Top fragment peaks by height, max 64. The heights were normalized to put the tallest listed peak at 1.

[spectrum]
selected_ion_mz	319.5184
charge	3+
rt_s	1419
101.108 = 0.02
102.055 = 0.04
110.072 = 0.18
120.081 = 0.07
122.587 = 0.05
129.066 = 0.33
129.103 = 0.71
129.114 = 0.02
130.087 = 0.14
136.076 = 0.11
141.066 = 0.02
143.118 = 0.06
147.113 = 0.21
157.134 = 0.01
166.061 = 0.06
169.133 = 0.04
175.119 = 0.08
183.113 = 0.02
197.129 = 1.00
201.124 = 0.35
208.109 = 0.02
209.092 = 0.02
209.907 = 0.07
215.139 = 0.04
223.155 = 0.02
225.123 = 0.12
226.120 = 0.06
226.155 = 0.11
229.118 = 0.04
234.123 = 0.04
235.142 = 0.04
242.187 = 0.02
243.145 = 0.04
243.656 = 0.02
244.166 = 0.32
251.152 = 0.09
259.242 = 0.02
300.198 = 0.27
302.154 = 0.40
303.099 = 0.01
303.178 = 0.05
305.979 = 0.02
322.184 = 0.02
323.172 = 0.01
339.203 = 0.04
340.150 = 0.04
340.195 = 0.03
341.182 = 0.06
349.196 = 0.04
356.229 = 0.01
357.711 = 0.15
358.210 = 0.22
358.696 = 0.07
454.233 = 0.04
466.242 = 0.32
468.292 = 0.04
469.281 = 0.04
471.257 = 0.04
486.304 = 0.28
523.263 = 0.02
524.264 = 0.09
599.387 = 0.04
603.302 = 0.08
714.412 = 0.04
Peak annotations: 101.11 [imm. K] | 102.06 [a1] | 122.59 [y2++] | 129.10 [y1-H2O] | 130.09 [y1-NH3] | 147.11 [y1] | 215.14 [a2] | 225.12 [b2-H2O] | 226.16 [y2-H2O] | 235.14 [y4-NH3++] | 243.66 [y4++] | 244.17 [y2] | 300.20 [y5++] | 340.15 [b3-H2O] | 341.18 [y3-NH3] | 349.20 [y6-NH3++] | 356.23 [internal LKN] | 357.71 [y6++] | 358.21 [y3] | 468.29 [y4-H2O] | 469.28 [y4-NH3] | 471.26 [internal DLKN] | 486.30 [y4] | 599.39 [y5] | 714.41 [y6]
Match: EIDLKNPK (prob. 0.99)
Chemical formula: C42H73N11O14 | Calculated mass: 955.5338 Da | Precursor error: -0.5 ppm | Backbone bonds with an ion: 6 of 7 | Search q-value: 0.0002 | Measured neutral mass: 955.533 Da | Order taken from the database: E1-I2

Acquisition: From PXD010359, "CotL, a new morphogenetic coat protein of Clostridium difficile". The sample was taken from Clostridioides difficile 630. Sample conditions: strain: 630; material: spores; extract: total spore proteins, urea 8 M. Protease used: trypsin. How were the spectra acquired? On Q Exactive HF, using HCD.